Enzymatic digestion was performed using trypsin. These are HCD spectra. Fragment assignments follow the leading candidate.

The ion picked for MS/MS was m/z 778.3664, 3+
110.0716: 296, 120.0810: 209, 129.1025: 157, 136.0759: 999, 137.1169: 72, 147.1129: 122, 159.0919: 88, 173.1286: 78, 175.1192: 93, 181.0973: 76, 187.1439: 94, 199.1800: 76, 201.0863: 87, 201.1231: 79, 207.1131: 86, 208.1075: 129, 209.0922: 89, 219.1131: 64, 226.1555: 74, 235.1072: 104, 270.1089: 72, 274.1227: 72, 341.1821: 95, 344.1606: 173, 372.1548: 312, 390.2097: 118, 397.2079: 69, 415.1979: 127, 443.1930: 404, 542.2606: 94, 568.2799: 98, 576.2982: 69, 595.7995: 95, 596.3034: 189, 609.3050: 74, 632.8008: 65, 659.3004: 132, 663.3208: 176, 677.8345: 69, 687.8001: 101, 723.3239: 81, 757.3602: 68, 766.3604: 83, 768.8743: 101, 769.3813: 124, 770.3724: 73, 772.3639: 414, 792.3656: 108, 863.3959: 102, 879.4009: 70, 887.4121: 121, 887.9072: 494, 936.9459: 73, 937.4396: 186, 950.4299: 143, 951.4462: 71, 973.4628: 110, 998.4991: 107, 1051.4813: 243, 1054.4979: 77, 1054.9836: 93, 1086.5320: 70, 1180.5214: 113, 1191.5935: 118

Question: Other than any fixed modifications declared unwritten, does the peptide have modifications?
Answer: Yes, the peptide bears deamidation on Q12.

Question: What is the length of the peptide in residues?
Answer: 22 residues.

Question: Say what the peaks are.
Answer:
175.12 → y1+ +R
390.21 → y4+ +GTG
576.30 → y5+ +W
663.32 → y6+ +S
792.37 → y7+ +E
863.40 → y8+ +A
950.43 → y9+ +S
1051.48 → y10+ +T
1180.52 → y11+ +Q[+0.9840]
659.30 → y12++ +H
687.80 → y13++ +G
723.32 → y14++ +A
887.91 → y17++ +SEL
937.44 → y18++ +V
1054.50 → y20++ +YA
879.40 → b17++
208.11 → b2-H2O+
209.09 → b2-NH3+
372.15 → b3-NH3+
443.19 → b4-NH3+
542.26 → b5-NH3+
757.36 → b7-H2O+
998.50 → b10-H2O+
568.28 → b11-H2O++
632.80 → b12-H2O++
772.36 → precursor-H2O+++
201.09 → internal-AE
207.11 → internal-YA-CO
235.11 → internal-YA
110.07 → Imm-H
136.08 → Imm-Y
159.09 → Imm-W

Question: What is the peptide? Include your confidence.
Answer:
1) QPYAVSELAGHQ[+0.9840]TSAESWGTGR 0.99

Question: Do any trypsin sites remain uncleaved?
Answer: No missed sites.

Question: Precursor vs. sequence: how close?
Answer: Theoretical m/z 778.3646; mass error +2.3 ppm.

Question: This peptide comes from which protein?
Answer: Large ribosomal subunit protein uL4 (RPL4, P36578), residues 50 to 71.

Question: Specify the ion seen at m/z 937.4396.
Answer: Identity of m/z 937.4396: y18++ - the last 18 residues (VSELAGHQTSAESWGTGR), charge 2+.